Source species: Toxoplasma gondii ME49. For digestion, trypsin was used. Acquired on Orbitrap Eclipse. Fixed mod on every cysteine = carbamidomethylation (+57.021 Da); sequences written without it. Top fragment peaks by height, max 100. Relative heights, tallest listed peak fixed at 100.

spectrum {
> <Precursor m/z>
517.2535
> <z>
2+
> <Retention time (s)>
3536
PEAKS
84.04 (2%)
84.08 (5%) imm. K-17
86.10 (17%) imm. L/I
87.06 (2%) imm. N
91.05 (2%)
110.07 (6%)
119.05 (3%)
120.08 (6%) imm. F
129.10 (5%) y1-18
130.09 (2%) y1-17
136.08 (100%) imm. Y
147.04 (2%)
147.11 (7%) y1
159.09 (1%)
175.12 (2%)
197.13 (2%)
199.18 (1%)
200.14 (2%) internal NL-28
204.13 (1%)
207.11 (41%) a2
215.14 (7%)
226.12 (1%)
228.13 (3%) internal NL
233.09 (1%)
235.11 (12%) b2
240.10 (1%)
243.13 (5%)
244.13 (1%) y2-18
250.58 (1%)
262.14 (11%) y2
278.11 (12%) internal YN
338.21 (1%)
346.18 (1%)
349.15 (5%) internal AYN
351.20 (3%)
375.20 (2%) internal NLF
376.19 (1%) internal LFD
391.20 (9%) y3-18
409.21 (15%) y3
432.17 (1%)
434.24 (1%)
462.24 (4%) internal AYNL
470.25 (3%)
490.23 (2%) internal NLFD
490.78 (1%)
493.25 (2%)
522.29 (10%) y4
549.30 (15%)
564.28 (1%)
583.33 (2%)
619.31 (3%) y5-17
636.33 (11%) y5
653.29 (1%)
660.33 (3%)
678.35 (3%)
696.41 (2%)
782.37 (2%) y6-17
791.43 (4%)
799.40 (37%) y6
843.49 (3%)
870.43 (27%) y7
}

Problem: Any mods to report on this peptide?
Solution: No modifications to list.

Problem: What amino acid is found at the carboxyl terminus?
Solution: Lysine, written K.

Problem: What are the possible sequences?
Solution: YAYNLFDK
Reliability: 0.99
Competing matches: nothing close

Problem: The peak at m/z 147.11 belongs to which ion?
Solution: That's y1 at m/z 147.11, in other words the last residue (K), charge 1+.

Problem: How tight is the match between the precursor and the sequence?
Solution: The m/z should be 517.2531 in theory, so the error is +0.8 ppm.